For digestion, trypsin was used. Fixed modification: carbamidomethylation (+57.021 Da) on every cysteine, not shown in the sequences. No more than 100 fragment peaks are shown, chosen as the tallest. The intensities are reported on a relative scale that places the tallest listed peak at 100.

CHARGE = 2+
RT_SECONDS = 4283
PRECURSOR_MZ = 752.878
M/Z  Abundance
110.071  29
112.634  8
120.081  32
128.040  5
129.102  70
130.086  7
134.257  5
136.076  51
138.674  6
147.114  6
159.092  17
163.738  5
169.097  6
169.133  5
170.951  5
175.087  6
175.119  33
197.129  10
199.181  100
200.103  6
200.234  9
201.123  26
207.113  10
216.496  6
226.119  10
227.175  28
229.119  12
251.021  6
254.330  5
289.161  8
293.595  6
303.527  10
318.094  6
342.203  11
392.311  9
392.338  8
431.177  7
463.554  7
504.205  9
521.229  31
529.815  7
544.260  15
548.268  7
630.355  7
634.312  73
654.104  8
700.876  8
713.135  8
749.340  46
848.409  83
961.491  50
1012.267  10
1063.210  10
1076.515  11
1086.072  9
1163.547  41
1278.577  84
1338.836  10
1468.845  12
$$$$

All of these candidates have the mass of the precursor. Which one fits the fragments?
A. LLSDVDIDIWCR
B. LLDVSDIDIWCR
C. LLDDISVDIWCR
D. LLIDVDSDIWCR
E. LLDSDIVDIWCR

Answer E: LLDSDIVDIWCR.

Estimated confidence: high
Assigned peaks:
- 175.119: y1
- 521.229: y3
- 634.312: y4
- 749.340: y5
- 848.409: y6
- 961.491: y7
- 1076.515: y8
- 1163.547: y9
- 1278.577: y10
- 227.175: b2
- 342.203: b3
- 544.260: b5
- 504.205: y3-NH3
- 199.181: a2
- 201.123: int(LD-CO)
- 229.119: int(LD)
- 318.094: int(DSD)
- 431.177: int(LDSD)
- 159.092: immonium W